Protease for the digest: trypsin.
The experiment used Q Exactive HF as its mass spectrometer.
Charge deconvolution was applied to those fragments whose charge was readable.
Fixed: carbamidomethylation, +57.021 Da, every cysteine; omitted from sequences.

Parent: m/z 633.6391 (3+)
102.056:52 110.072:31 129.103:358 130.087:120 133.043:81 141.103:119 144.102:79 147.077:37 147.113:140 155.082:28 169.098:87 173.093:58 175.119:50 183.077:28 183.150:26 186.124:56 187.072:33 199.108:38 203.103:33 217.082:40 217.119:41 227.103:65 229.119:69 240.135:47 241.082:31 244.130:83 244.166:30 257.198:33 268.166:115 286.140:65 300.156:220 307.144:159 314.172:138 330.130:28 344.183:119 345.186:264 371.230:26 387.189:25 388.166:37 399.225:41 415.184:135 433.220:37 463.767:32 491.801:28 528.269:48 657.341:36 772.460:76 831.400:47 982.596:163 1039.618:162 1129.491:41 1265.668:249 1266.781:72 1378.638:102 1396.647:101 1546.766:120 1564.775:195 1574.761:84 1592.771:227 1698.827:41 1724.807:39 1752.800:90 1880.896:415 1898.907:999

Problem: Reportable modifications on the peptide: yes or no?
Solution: No, none to report.

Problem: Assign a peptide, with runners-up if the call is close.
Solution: {"EAEEENRDRIPGPVCK": "99%"}

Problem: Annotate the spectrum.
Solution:
ion	m/z
a1	102.056
y1-H2O	129.103
y1-NH3	130.087
imm. C(cam)	133.043
y1	147.113
a2	173.093
b2-H2O	183.077
int(IPG)	268.166
y2	307.144
b3	330.130
y8 2+	463.767
y6	657.341
b9	1129.491
b12-H2O	1378.638
b12	1396.647
a14	1564.775
b14-H2O	1574.761
b14	1592.771
y14	1698.827
a15	1724.807
b15	1752.800
parent	1898.907

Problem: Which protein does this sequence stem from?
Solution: Ribosome biogenesis protein BRX1 homolog (Brix1, Q9DCA5), residues 38 to 53.